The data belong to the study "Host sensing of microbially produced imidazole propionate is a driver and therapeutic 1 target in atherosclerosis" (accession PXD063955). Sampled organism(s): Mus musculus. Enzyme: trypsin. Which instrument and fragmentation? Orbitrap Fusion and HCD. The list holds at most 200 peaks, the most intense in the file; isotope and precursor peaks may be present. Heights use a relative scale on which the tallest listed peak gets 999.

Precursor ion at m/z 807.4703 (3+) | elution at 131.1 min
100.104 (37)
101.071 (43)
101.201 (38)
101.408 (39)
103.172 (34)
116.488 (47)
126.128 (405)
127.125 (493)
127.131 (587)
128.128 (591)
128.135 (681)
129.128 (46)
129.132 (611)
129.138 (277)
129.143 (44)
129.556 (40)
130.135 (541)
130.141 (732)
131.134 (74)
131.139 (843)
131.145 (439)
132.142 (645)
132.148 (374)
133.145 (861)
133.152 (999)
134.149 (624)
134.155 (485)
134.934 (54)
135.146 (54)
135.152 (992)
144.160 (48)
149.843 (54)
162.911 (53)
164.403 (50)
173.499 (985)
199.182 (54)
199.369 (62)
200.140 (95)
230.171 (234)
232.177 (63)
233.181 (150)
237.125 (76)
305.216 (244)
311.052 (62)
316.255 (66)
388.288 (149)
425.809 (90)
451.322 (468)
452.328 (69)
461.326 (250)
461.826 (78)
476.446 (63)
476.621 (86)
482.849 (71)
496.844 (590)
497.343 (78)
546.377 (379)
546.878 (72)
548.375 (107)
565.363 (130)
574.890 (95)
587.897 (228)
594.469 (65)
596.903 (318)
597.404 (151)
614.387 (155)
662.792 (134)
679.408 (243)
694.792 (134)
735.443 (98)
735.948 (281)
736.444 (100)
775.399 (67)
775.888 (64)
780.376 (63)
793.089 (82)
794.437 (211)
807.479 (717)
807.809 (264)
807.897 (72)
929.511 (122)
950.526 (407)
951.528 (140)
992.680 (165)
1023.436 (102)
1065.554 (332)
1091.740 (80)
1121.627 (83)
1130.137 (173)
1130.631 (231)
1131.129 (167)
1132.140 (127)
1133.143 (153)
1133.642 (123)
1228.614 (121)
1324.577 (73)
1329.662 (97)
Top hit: [TMTpro]-K[TMTpro]LAAVTYN[Deamidated]GVDNNK[TMTpro]
Confidence: near certain
Other contenders: none close
Formula: C89[13C]21H181N21[15N]6O32
Calculated mass: 2419.3893 Da
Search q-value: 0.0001
Observed mass: 2419.389 Da
Residues the ladder does not order: K1-L2, G9-V10
Identified fragments:
126.13: reporter ion
127.13: reporter ion
127.13: reporter ion
128.13: reporter ion
128.14: reporter ion
129.13: reporter ion
129.13: reporter ion
129.14: reporter ion
129.14: reporter ion
130.14: reporter ion
130.14: reporter ion
131.13: reporter ion
131.14: reporter ion
131.15: reporter ion
132.14: reporter ion
132.15: reporter ion
133.15: reporter ion
133.15: reporter ion
134.15: reporter ion
134.16: reporter ion
135.15: reporter ion
135.15: reporter ion
305.22: tag ion
425.81: b_2++
451.32: y_1
452.33: y_1 13C
461.33: b_3++
461.83: b_3++ 13C
496.84: b_4++
497.34: b_4++ 13C
546.38: b_5++
546.88: b_5++ 13C
565.36: y_2
587.90: b_6-H2O++
596.90: b_6++
597.40: b_6++ 13C
679.41: y_3
735.95: b_8++
736.44: b_8++ 13C
794.44: y_4
807.48: parent+++
807.81: parent+++ 13C
950.53: y_6
951.53: y_6 13C
992.68: b_4
1065.55: y_7
1091.74: b_5
1228.61: y_8
1329.66: y_9